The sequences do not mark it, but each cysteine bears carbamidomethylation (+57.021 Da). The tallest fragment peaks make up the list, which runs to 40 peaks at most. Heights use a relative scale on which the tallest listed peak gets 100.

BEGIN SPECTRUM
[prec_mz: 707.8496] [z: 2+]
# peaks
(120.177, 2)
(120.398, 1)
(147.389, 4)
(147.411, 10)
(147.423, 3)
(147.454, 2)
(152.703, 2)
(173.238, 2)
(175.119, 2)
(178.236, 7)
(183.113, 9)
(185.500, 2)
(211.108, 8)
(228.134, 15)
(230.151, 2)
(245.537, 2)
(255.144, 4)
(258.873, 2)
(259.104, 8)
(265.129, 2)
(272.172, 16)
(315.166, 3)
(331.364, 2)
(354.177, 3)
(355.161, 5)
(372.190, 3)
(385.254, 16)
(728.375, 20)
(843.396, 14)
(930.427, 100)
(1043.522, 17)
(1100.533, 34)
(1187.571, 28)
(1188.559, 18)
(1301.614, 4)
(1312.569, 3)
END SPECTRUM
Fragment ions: y_1 = 175.119, y_2 = 272.172, y_3 = 385.254, y_6 = 728.375, y_7 = 843.396, y_8 = 930.427, y_9 = 1043.522, y_10 = 1100.533, y_11 = 1187.571, y_12 = 1301.614, b_2 = 228.134, b_3 = 315.166, b_4 = 372.190, y_2-NH3 = 255.144, b_2-NH3 = 211.108, b_4-H2O = 354.177, b_4-NH3 = 355.161, internal-NSG = 259.104
Potential peptides:
1. LNSGISDNNDLPR [0.99]
PTMs: none
Error: -0.1 ppm
Bonds covered: 10 of 12
Stretches of unproven order: N8-D10

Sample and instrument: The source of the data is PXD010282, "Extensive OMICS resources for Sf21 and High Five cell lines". The study covers Spodoptera frugiperda and Trichoplusia ni. Experimental condition: strain: High Five; material: cells; extract: tryptic peptides, high pH reversed-phase prefractionated; method: MaxQuant Andromeda peak list, HCD FTMS. Protease used: trypsin. Fragment m/z values are singly charged equivalents where a charge could be assigned, and as recorded otherwise.